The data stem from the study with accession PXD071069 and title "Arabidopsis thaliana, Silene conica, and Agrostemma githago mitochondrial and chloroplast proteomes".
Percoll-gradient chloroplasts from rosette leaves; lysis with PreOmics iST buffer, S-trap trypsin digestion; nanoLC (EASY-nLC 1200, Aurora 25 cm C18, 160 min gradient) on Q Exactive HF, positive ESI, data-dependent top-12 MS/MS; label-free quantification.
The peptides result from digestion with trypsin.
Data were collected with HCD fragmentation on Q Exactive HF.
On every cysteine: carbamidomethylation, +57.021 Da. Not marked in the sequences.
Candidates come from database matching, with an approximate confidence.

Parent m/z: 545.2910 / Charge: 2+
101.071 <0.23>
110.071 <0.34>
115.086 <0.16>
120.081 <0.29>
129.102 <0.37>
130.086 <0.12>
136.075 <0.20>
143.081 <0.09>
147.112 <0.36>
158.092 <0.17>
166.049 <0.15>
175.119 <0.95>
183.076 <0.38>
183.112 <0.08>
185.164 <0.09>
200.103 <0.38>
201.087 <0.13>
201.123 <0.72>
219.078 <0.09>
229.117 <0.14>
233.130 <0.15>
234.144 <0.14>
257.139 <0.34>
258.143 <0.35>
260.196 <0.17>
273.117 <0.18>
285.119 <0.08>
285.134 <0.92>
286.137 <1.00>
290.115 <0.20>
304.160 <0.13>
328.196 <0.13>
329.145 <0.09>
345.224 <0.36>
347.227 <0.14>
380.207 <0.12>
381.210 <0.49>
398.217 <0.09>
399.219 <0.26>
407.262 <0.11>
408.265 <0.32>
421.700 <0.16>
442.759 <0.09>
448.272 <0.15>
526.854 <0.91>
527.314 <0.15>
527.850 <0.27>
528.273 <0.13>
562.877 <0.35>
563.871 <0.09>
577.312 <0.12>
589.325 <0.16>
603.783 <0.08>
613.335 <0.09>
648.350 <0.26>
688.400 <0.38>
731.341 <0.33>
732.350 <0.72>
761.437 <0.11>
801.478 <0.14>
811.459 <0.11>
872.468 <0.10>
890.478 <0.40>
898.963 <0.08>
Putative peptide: AQELAETLSK, 99%
PTMs: none
Calculated mass: 1088.5714 Da
Mass error: -3.6 ppm
Bond coverage: 8 of 9
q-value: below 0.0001
Stretches of unproven order: A1-Q2
Ion assignments: immonium Q 101.071; y1-18 129.102; y1-17 130.086; y1 147.112; b2-17 183.076; b2 200.103; y2 234.144; b3 329.145; y3 347.227; y4 448.272; y5 577.312; y6 648.350; y7 761.437; y8-18 872.468; y8 890.478